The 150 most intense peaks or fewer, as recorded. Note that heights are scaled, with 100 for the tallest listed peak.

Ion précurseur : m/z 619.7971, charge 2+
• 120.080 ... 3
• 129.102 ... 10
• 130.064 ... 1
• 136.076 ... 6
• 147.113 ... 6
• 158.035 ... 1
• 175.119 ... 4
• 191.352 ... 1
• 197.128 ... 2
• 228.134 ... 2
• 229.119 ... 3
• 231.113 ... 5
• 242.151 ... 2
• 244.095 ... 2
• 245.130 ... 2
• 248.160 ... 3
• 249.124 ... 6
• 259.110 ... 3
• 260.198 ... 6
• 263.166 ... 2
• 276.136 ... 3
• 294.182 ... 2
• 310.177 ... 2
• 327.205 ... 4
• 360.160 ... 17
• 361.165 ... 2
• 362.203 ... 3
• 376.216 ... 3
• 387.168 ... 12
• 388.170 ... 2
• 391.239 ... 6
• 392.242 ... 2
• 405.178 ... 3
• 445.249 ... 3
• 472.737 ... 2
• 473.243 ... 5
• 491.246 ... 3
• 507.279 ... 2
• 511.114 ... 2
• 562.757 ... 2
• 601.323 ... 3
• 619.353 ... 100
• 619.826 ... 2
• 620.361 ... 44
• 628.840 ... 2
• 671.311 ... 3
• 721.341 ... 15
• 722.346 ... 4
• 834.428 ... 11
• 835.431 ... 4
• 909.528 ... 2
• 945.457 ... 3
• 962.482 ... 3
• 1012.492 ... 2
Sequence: EFQLTEENTK
Probability correct: 99%
PTMs: none; Elemental formula: C53H83N13O21; Precursor error: -2.4 ppm; Intensity explained: 31%; Bonds covered: 7 of 9; Precursor neutral mass: 1237.580 Da; Residues whose order the peaks leave open: E1-F2, T5-E6
Peak labels: immonium F 120.080 | y1-H2O 129.102 | y1 147.113 | internal QL 242.151 | internal EN 244.095 | y2 248.160 | a2 249.124 | b2-H2O 259.110 | internal FQ 276.136 | y3 362.203 | b3-H2O 387.168 | b3-H2O isotope 388.170 | b3 405.178 | y8-H2O²⁺ 472.737 | y4-H2O 473.243 | y4 491.246 | y6 721.341 | y6 isotope 722.346 | y7 834.428 | y7 isotope 835.431 | y8-NH3 945.457 | y8 962.482

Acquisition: The sample was prepared from Homo sapiens. The sample: material: retinal pigment epithelium, organelle-enriched fraction; clinical group: early AMD (Minnesota Grading System stage 2). For digestion, trypsin was used. The experiment used Orbitrap Fusion Lumos as its mass spectrometer.